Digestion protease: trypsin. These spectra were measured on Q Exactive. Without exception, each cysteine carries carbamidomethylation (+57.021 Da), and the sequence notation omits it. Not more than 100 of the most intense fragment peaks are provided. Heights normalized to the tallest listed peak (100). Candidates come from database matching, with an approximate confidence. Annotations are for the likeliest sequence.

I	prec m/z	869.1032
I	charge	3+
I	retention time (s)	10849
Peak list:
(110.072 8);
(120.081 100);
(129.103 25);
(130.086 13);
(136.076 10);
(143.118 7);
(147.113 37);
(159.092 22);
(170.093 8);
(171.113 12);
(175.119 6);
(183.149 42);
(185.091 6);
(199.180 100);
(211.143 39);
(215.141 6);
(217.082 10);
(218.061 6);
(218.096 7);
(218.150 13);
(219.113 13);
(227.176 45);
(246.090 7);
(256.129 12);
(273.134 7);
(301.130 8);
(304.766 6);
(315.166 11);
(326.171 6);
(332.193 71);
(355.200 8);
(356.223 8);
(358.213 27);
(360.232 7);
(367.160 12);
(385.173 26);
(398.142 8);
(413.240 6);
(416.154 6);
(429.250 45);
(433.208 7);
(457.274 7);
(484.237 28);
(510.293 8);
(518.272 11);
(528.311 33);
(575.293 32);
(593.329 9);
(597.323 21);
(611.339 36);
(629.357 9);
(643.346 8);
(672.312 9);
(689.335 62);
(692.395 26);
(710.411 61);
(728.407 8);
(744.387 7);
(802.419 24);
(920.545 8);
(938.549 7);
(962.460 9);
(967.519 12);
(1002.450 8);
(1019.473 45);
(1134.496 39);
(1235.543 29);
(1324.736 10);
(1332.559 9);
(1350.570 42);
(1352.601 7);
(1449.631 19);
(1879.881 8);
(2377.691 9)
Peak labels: 147.113: y1 | 218.150: y2 | 332.193: y3 | 518.272: y4 | 575.293: y5 | 689.335: y6 | 802.419: y7 | 962.460: y8 | 1019.473: y9 | 1134.496: y10 | 1235.543: y11 | 1350.570: y12 | 1449.631: y13 | 227.176: b2 | 356.223: b3 | 457.274: b4 | 528.311: b5 | 629.357: b6 | 728.407: b7 | 938.549: b9 | 129.103: y1-H2O | 130.086: y1-NH3 | 315.166: y3-NH3 | 672.312: y6-NH3 | 1002.450: y9-NH3 | 1332.559: y12-H2O | 510.293: b5-H2O | 611.339: b6-H2O | 710.411: b7-H2O | 920.545: b9-H2O | 199.180: a2 | 143.118: internal AV-CO | 171.113: internal AV | 183.149: internal PI-CO | 211.143: internal PI | 217.082: internal DT | 218.061: internal GC | 219.113: internal FA | 273.134: internal WN-CO | 301.130: internal WN | 358.213: internal PIF | 429.250: internal PIFA | 433.208: internal FAVD | 643.346: internal PIFAVD | 120.081: imm. F | 159.092: imm. W
ID: LIETATVPIFAVDTDGCINGWNAK
Confidence: 99%
Chemical formula: C116H181N29O37S | Calculated mass: 2604.2894 Da | Error: -0.6 ppm | Bonds covered: 20 of 23 | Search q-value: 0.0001 | Precursor neutral mass: 2604.288 Da | Residues whose order the peaks leave open: P8-I9, F10-A11